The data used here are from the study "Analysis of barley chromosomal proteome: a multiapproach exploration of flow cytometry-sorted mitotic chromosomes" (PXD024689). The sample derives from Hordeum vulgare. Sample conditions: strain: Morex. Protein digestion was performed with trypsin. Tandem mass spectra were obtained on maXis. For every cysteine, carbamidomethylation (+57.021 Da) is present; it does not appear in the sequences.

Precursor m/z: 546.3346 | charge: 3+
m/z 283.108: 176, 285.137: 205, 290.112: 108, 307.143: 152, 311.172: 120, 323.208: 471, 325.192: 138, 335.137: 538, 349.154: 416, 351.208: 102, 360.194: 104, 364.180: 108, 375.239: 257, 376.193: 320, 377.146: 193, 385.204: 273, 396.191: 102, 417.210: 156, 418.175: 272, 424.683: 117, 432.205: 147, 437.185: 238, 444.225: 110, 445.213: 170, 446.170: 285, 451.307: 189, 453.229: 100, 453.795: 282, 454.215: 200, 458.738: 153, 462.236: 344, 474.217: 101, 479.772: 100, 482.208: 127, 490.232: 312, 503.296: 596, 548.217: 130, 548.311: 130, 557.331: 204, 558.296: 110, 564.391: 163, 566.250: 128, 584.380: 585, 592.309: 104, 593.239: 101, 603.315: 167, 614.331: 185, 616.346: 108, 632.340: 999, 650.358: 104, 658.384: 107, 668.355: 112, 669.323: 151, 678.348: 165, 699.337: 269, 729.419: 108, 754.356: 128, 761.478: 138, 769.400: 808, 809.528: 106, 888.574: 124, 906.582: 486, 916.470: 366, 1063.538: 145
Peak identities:
- 584.380: y5
- 809.528: y7 +PK
- 906.582: y8 +P
- 453.795: y8^2
- 377.146: b4
- 490.232: b5 +L
- 603.315: b6 +L
- 349.154: a4
- 462.236: a5
First choice: GGDFLLKPPKPQVIK - 0.90
Modified residues: none; Monoisotopic mass: 1635.9712 Da; Precursor mass error: +6.6 ppm; Bond coverage: 6 of 14; Measured neutral mass: 1635.982 Da; Order not shown by the fragments: G1-F4, P9-K10, P11-K15